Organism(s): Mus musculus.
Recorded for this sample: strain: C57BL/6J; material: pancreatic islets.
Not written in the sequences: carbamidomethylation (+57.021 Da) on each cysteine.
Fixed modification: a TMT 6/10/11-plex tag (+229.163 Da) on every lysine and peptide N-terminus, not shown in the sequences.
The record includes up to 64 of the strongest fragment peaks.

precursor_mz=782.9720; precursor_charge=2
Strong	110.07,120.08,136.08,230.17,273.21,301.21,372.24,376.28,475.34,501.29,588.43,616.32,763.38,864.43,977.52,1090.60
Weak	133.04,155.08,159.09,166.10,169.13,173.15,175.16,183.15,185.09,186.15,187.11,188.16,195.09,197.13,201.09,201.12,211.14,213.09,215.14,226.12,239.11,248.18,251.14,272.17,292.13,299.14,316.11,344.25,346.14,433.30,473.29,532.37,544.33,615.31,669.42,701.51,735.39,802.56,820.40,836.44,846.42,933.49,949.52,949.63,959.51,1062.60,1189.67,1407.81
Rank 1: AAEN(+0.98)FTLLVK
Posterior probability: 0.99
Modifications: deamidation on N4 | Elemental formula: C67[13C]8H123N13[15N]2O20 | Theoretical neutral mass: 1563.9278 Da | Intensity explained: 72% | Protein: P2X purinoceptor 4 (P2rx4, Q9JJX6) | Species: Mus musculus
Explained peaks:
120.08,immonium F
197.13,internal TL-H2O
201.09,internal AE
215.14,internal TL
230.17,whole tag
273.21,a1
301.21,b1
316.11,internal AEN(+0.98)
344.25,a2
372.24,b2
376.28,y1
473.29,a3
475.34,y2
501.29,b3
588.43,y3
616.32,b4
701.51,y4
735.39,a5
763.38,b5
802.56,y5
836.44,a6
846.42,b6-H2O
864.43,b6
949.52,a7
949.63,y6
959.51,b7-H2O
977.52,b7
1062.60,a8
1090.60,b8
1189.67,b9